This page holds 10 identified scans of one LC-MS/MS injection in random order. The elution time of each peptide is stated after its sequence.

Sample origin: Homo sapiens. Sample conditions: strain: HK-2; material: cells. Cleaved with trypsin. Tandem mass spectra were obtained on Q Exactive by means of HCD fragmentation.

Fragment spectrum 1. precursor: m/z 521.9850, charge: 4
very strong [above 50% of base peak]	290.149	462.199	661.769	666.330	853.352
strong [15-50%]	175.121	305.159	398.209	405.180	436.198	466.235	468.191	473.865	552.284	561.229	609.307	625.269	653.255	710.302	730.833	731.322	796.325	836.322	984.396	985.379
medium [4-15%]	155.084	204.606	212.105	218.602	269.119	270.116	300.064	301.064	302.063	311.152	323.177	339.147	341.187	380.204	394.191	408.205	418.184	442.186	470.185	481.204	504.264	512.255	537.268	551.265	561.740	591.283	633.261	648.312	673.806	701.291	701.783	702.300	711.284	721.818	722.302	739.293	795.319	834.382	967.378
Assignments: [(155.08, "int. GP"), (175.12, "y1"), (212.11, "int. GPG"), (290.15, "y2"), (305.16, "b7++"), (323.18, "b3-H2O"), (339.15, "int. GGSH"), (341.19, "b3"), (380.20, "b4-H2O"), (398.21, "b4"), (405.18, "y3"), (436.20, "int. PGGSH"), (462.20, "y4"), (473.87, "y14+++"), (551.27, "b13++"), (552.28, "b6"), (561.23, "y10++"), (609.31, "b7"), (625.27, "y5"), (633.26, "y12++"), (648.31, "b8-H2O"), (653.26, "y13-NH3++"), (661.77, "y13++"), (666.33, "b8"), (673.81, "b16++"), (701.29, "y14-H2O++"), (701.78, "y14-NH3++"), (710.30, "y14++"), (721.82, "b17-H2O++"), (730.83, "b17++"), (796.33, "y7"), (836.32, "y8-NH3"), (853.35, "y8"), (967.38, "y9-NH3"), (984.40, "y9")]
Putative peptide: KPDGPGGGPGGSHMGGNYGDDR (prob. 0.99)
Retention time: 14.5 min

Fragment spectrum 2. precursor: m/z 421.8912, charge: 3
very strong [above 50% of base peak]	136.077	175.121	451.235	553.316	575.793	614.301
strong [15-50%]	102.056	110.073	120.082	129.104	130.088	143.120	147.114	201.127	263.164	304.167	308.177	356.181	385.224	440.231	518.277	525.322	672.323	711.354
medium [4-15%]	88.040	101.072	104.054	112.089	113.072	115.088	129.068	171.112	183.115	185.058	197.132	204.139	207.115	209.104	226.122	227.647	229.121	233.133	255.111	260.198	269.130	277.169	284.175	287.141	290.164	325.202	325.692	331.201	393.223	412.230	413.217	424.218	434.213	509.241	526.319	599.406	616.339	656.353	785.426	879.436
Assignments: [(88.04, "immonium D"), (102.06, "immonium E"), (112.09, "immonium R-NH3"), (120.08, "immonium F"), (136.08, "immonium Y"), (175.12, "y1"), (201.13, "a2"), (226.12, "y3++"), (229.12, "b2"), (287.14, "y2-NH3"), (304.17, "y2"), (325.20, "int. RPA"), (325.69, "b6++"), (356.18, "y5++"), (385.22, "b3"), (434.21, "y3-NH3"), (440.23, "y7++"), (451.24, "y3"), (518.28, "y8++"), (525.32, "a5"), (553.32, "b5"), (575.79, "y9++"), (614.30, "y4"), (711.35, "y5")]
Putative peptide: IDRPAPYFER (prob. 0.90)
Retention time: 21.0 min

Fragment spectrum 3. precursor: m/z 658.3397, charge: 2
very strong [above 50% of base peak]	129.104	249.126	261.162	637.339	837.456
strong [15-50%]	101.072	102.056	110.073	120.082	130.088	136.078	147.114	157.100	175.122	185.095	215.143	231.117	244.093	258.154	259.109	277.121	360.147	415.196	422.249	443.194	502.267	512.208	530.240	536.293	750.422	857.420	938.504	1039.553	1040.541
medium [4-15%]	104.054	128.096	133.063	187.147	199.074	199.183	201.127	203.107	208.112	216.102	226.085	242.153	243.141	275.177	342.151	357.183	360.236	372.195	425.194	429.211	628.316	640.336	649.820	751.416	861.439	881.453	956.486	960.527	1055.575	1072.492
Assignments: [(101.07, "immonium Q"), (102.06, "a1"), (120.08, "immonium F"), (129.10, "y1-H2O"), (130.09, "y1-NH3"), (147.11, "y1"), (185.10, "int. TT-H2O"), (187.15, "int. LT-CO"), (201.13, "int. SL"), (203.11, "int. TT"), (215.14, "int. LT"), (216.10, "int. TN"), (249.13, "a2"), (259.11, "b2-H2O"), (275.18, "y2"), (277.12, "b2"), (422.25, "y3"), (536.29, "y4"), (637.34, "y5"), (649.82, "prec-NH3++"), (750.42, "y6"), (837.46, "y7"), (938.50, "y8"), (1039.55, "y9")]
Putative peptide: EFTTSLTNFQK (prob. 0.99)
Retention time: 41.5 min

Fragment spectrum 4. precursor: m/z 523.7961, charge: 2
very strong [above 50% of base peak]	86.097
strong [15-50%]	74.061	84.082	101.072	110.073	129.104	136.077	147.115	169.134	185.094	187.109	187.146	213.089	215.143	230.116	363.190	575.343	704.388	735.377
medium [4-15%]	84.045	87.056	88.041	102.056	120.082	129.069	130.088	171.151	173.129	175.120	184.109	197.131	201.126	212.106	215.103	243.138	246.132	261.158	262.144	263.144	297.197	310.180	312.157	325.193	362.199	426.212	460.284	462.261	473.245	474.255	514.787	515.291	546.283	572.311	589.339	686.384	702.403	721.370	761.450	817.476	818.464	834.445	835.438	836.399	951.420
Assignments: [(74.06, "immonium T"), (84.05, "immonium E-H2O"), (84.08, "immonium K-NH3"), (86.10, "immonium L/I"), (88.04, "immonium D"), (101.07, "a2"), (102.06, "immonium E"), (129.07, "b2"), (129.10, "y1-H2O"), (130.09, "y1-NH3"), (147.12, "y1"), (212.11, "b3-H2O"), (230.12, "b3"), (262.14, "y2"), (325.19, "b4-H2O"), (363.19, "y3"), (462.26, "y4"), (514.79, "prec-H2O++"), (515.29, "prec-NH3++"), (575.34, "y5"), (686.38, "y6-H2O"), (704.39, "y6"), (817.48, "y7")]
Putative peptide: GATLEIVTDK (prob. 0.99)
Retention time: 28.3 min

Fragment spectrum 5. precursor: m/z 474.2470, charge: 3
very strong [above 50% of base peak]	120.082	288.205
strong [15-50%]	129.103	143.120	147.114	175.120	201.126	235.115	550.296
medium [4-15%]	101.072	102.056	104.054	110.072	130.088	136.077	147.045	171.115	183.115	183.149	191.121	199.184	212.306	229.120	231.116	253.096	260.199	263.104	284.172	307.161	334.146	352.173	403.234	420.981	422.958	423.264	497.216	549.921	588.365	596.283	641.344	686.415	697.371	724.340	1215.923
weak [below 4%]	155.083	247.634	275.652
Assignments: [(101.07, "immonium Q"), (110.07, "immonium H"), (120.08, "immonium F"), (175.12, "y1"), (201.13, "int. DL-CO"), (229.12, "int. DL"), (253.10, "int. HD"), (263.10, "int. FD"), (275.65, "y4++"), (288.21, "y2"), (403.23, "y3"), (497.22, "b4"), (550.30, "y4"), (596.28, "b5"), (697.37, "y5"), (724.34, "b6")]
Putative peptide: FPHDVQFFDLR (prob. 0.99)
Retention time: 74.3 min

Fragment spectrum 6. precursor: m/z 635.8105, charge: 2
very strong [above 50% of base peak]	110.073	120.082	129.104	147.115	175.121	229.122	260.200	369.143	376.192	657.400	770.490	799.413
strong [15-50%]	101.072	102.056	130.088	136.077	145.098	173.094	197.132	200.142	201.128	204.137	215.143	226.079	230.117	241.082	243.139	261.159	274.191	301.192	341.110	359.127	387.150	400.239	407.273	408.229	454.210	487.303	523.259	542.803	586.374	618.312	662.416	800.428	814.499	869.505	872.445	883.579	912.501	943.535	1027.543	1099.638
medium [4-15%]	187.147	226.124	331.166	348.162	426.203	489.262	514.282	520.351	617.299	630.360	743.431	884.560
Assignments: [(102.06, "a1"), (120.08, "immonium F"), (129.10, "y1-H2O"), (130.09, "y1-NH3"), (136.08, "immonium Y"), (147.12, "y1"), (204.14, "y2"), (261.16, "y3"), (341.11, "b3-H2O"), (359.13, "b3"), (376.19, "int. IDF"), (408.23, "y4"), (523.26, "y5"), (799.41, "y7"), (912.50, "y8")]
Putative peptide: ENDLYIDFGGK (prob. 0.99)
Retention time: 53.6 min

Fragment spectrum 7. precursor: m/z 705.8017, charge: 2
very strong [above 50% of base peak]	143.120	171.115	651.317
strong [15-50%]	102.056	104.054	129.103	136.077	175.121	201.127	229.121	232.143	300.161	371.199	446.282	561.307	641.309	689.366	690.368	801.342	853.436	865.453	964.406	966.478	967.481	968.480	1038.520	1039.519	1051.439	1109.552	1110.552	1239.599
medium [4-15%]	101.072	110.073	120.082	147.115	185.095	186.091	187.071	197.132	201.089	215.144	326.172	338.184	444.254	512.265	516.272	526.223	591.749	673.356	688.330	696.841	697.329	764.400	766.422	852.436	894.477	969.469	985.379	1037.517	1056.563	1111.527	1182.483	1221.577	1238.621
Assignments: [(102.06, "immonium E"), (104.05, "immonium M"), (110.07, "immonium H"), (136.08, "immonium Y"), (175.12, "y1"), (201.13, "a2"), (229.12, "b2"), (512.27, "y4"), (526.22, "y8++"), (591.75, "y9++"), (641.31, "y5"), (801.34, "y6"), (964.41, "y7"), (1051.44, "y8"), (1182.48, "y9")]
Putative peptide: DLMSYC(cam)EEHAR (prob. 0.99)
Retention time: 20.5 min

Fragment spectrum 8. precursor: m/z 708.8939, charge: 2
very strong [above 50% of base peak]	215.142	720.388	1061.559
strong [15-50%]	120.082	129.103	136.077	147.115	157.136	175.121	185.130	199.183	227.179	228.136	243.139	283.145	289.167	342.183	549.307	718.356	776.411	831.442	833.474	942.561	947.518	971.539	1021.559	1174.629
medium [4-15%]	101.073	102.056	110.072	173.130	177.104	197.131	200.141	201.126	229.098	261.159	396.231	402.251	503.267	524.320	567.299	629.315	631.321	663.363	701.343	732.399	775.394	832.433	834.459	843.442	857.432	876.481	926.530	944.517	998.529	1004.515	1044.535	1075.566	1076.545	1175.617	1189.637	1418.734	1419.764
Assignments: [(102.06, "a1"), (120.08, "immonium F"), (175.12, "y1"), (215.14, "a2"), (243.14, "b2"), (289.17, "y2"), (342.18, "int. LNN"), (402.25, "y3"), (663.36, "y5"), (720.39, "y6"), (833.47, "y7"), (947.52, "y8"), (1044.54, "y9-NH3"), (1061.56, "y9"), (1174.63, "y10")]
Putative peptide: ELLNNLGNFINR (prob. 0.99)
Retention time: 86.8 min

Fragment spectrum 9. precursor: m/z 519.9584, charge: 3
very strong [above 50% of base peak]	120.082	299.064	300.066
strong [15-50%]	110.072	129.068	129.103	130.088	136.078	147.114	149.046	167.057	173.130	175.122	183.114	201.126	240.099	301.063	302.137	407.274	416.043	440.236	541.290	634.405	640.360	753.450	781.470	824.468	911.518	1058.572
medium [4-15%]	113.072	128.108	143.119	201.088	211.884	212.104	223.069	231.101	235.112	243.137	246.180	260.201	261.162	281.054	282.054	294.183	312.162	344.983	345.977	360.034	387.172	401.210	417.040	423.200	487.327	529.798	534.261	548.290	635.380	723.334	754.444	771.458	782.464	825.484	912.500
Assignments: [(110.07, "immonium H"), (120.08, "immonium F"), (173.13, "a2"), (175.12, "y1"), (183.11, "b2-H2O"), (201.13, "b2"), (302.14, "int. TEA"), (312.16, "b3-H2O"), (401.21, "b4"), (440.24, "y4"), (529.80, "y10++"), (541.29, "y5"), (640.36, "y6"), (753.45, "y7"), (824.47, "y8"), (911.52, "y9"), (1058.57, "y10")]
Putative peptide: VTEAVFSALVTGHAR (prob. 0.99)
Retention time: 60.9 min

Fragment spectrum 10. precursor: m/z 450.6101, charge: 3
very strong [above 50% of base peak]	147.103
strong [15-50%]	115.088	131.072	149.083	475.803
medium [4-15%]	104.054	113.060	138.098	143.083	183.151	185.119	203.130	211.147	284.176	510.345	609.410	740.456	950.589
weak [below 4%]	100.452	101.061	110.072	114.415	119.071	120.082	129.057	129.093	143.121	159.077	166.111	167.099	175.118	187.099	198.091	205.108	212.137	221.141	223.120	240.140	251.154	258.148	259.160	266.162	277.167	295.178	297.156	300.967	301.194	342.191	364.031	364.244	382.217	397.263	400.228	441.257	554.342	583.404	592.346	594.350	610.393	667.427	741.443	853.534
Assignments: [(104.05, "immonium M"), (110.07, "immonium H"), (115.09, "a2"), (143.08, "b2"), (258.15, "int. SGL"), (266.16, "y2-H2O"), (284.18, "y2"), (382.22, "b5-H2O"), (397.26, "y3"), (400.23, "b5"), (441.26, "int. PLMV"), (475.80, "y8++"), (510.35, "y4"), (554.34, "int. PLMVI"), (592.35, "b7-H2O"), (609.41, "y5"), (667.43, "int. PLMVII"), (740.46, "y6"), (853.53, "y7"), (950.59, "y8")]
Putative peptide: AASGLPLMVIIHK (prob. 0.99)
Retention time: 84.5 min